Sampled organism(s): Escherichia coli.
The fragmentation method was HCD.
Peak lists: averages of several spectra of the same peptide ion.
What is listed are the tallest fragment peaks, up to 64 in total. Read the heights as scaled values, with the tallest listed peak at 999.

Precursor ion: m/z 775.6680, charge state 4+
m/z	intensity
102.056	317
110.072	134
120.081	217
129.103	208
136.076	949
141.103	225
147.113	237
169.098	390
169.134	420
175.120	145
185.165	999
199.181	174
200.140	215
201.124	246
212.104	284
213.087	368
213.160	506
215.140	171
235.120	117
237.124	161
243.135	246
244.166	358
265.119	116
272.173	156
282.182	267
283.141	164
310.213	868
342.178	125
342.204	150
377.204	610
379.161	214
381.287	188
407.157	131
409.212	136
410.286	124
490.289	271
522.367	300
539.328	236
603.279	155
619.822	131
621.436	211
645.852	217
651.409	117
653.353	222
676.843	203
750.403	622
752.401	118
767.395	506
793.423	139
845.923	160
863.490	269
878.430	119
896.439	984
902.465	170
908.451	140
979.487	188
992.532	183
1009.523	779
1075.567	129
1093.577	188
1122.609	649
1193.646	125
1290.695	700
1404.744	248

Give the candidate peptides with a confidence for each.
1) LVPVLVEPDIETYNINPALIENYITEK (0.99)

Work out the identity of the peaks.
y1 +K at 147.113, y3 +TE at 377.204, y4 +I at 490.289, y5 +Y at 653.353, y6 +N at 767.395, y7 +E at 896.439, y8 +I at 1009.523, y9 +L at 1122.609, y10 +A at 1193.646, y11 +P at 1290.695, y11^2 at 645.852, y12 +N at 1404.744, b2 +LV at 213.160, b3 +P at 310.213, b5 +VL at 522.367, b6 +V at 621.436, y1-18 at 129.103, y7-18 at 878.430, a2 at 185.165, int PA-28 at 141.103, int PA at 169.098, int NP at 212.104, int PD at 213.087, int IT at 215.140, int TY-28 at 237.124, int IE at 243.135, int TY at 265.119, int PAL at 282.182, int NPA at 283.141, int NIN at 342.178, int LVE at 342.204, int TYN at 379.161, int ENY at 407.157, immonium E at 102.056, immonium Y at 136.076